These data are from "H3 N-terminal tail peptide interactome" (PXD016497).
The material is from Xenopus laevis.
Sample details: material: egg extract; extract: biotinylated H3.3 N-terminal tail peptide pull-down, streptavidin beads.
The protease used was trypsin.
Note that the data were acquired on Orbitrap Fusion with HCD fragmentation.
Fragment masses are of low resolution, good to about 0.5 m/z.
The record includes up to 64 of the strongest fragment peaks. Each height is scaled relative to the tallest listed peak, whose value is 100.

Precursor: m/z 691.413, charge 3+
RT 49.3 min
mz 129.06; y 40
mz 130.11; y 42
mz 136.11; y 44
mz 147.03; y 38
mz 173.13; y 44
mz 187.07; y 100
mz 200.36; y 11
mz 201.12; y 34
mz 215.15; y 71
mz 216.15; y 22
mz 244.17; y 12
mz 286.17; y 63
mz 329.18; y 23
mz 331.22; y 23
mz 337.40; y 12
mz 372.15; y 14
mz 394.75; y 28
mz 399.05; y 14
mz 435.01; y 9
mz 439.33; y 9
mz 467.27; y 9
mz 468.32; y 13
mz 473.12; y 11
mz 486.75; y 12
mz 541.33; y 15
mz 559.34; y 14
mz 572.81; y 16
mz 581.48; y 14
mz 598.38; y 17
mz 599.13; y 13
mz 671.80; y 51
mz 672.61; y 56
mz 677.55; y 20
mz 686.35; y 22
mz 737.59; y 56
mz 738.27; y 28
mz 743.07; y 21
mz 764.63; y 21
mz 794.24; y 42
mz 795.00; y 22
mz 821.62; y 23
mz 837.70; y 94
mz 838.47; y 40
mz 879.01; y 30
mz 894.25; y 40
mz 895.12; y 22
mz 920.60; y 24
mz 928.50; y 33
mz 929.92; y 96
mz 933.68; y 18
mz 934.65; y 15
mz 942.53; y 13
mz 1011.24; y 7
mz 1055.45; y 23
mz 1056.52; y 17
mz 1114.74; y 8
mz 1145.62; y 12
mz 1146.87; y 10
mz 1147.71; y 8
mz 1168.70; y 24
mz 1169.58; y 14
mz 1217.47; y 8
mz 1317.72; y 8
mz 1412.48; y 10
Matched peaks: {"y1-H2O": 129.06, "y1-NH3": 130.11, "y1": 147.03, "a2": 187.07, "y2-NH3": 201.12, "b2": 215.15, "b3": 286.17, "y3": 331.22, "b5-H2O or y13+++": 468.32, "y5": 541.33, "b17+++ or b6-H2O": 581.48, "y14++": 737.59, "y15++": 794.24, "y16++": 837.70, "y17++": 894.25, "y18-H2O++": 920.60, "b18++": 928.50, "y18++": 929.92, "y11": 1145.62}
Top candidate: TLALSIATRPPATHTPLLAK (confidence 99%)
Monoisotopic mass: 2071.2154 Da; Intensity explained: 49%; Residues the ladder does not order: T1-L2, A7-R9, P10-T15, P16-L17